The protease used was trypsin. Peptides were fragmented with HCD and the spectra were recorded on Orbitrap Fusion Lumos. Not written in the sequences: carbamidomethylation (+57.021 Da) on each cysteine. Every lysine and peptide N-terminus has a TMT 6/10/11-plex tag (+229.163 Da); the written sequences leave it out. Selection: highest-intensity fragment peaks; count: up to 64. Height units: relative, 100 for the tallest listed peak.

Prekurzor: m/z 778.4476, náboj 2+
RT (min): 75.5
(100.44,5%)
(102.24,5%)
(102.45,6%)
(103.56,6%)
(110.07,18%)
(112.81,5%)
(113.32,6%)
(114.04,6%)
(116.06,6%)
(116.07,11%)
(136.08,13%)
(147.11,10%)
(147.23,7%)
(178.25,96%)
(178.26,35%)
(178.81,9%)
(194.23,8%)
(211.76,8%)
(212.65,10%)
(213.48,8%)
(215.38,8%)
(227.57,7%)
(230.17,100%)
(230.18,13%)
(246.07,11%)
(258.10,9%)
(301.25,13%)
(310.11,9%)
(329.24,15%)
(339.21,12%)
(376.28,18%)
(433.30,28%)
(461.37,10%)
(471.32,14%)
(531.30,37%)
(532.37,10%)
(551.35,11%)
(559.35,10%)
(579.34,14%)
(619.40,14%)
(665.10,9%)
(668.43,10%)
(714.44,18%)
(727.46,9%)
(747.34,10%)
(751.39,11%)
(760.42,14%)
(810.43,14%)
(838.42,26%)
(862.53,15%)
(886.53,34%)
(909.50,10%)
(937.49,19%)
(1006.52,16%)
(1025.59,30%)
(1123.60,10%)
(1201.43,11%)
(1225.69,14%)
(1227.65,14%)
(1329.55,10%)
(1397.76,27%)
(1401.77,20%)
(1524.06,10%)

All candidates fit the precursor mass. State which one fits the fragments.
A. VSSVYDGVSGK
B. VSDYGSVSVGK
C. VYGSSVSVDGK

Choose B, VSDYGSVSVGK.

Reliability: very strong
Marked peaks: 376.28 y1+ +K; 433.30 y2+ +G; 532.37 y3+ +V; 619.40 y4+ +S; 862.53 y7+ +GSV; 1025.59 y8+ +Y; 1227.65 y10+ +SD; 329.24 b1+ +V; 531.30 b3+ +SD; 751.39 b5+ +YG; 838.42 b6+ +S; 937.49 b7+ +V; 1123.60 b9+ +SV; 1006.52 b8-H2O+; 301.25 a1+; 810.43 a6+; 909.50 a7+; 136.08 imm(Y); 230.17 cleaved tag